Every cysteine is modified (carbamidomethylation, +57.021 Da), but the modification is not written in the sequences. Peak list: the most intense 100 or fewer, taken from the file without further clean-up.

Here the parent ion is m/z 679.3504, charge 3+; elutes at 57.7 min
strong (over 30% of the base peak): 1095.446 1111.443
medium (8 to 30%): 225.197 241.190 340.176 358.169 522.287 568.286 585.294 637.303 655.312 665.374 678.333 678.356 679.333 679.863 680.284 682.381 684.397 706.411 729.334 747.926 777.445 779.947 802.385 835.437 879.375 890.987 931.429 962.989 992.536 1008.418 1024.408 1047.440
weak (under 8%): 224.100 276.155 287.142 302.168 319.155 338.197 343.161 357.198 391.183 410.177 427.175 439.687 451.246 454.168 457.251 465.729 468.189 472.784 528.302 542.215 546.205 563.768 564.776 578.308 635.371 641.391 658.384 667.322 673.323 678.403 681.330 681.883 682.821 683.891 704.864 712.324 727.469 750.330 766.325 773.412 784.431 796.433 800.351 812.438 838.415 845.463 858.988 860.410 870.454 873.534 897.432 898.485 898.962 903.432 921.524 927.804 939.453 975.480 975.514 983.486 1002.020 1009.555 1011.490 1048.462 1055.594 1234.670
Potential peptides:
  RAPDQSFELTNAAIDFLK 99%
Chemical formula: C91H142N24O29
Monoisotopic mass: 2035.0375 Da
Precursor mass error: -4.0 ppm
Bond coverage: 9 of 17
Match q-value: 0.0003
Ions assigned:
319.155  b6-H2O++
358.169  int. TNAA
522.287  y4
564.776  b10-NH3++
568.286  b5
635.371  y5
637.303  b6-H2O
655.312  b6
706.411  y6
777.445  y7
802.385  b7
903.432  a8
931.429  b8
975.514  y9-NH3
992.536  y9
1234.670  y11

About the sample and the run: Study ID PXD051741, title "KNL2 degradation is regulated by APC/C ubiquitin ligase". Organism(s): Arabidopsis thaliana. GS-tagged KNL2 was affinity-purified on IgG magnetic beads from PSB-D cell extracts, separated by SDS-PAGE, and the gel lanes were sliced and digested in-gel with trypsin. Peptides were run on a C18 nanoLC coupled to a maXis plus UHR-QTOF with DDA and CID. The digest was prepared with trypsin. The mass spectrometer used for acquisition was maXis.